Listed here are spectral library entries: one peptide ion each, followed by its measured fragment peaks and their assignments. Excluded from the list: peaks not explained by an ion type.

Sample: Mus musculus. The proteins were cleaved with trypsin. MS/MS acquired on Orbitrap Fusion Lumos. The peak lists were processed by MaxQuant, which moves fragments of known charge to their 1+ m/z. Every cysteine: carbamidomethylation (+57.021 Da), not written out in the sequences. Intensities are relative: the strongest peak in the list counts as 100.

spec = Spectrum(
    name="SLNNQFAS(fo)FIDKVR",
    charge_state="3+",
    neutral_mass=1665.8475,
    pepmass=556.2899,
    data=[(120.081, 3.1, "imm F"), (173.128, 55.2, "a2+"), (175.118, 2.8, "y1+"), (201.123, 13.0, "b2+"), (229.092, 2.5, "internal NN"), (243.108, 2.8, "internal NQ"), (315.165, 6.5, "b3+"), (357.151, 3.2, "internal NNQ"), (402.281, 2.4, "y3+"), (482.266, 9.7, "y8++"), (504.219, 2.5, "internal NNQF"), (517.307, 7.2, "y4+"), (610.823, 4.0, "y10-H2O++"), (630.391, 2.4, "y5+"), (777.461, 1.4, "y6+"), (892.487, 13.4, "y7+"), (963.524, 20.3, "y8+"), (1110.590, 15.9, "y9+"), (1221.623, 11.9, "y10-NH3+"), (1238.650, 9.7, "y10+"), (1352.692, 23.9, "y11+"), (1449.709, 40.1, "y12-NH3+"), (1466.734, 100.0, "y12+")]
)
Reliability: 90%